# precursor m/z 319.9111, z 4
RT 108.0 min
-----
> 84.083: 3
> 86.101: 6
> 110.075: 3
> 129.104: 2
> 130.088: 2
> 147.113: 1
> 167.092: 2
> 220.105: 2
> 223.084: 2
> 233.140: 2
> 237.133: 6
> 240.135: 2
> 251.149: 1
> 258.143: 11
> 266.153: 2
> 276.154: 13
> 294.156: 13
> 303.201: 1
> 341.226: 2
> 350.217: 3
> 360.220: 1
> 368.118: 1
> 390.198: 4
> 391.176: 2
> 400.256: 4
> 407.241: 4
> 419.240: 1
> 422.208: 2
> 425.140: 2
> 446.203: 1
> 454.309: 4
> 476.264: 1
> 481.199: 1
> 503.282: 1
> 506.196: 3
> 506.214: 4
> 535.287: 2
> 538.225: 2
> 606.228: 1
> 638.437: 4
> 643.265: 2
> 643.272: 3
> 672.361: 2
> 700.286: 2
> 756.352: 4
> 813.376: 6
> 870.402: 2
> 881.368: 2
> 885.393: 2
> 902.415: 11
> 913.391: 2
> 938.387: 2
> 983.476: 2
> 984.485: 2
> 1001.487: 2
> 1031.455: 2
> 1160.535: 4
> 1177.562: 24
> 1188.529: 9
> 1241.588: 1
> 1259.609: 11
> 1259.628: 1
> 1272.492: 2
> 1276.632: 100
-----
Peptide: [+57.0215]-VHLNLHDDEK
Confidence: 0.40
Next best: VH[+57.0215]LNLHDDEK, 0.30
Peak identities, assuming the first:
y1	147.11
y2	276.15
y3	391.18
y4	506.21
y5	643.27
y6	756.35
y7	870.40
y8	983.48
b2	294.16
b3	407.24
b8	1001.49
y1-NH3	130.09
y2-H2O	258.14
b4-H2O	503.28
a1	129.10
parent	1276.63
internal HDD	368.12
y8+i	984.49

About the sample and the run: The sample: organism: Helicobacter pylori. Proteolytic enzyme: trypsin.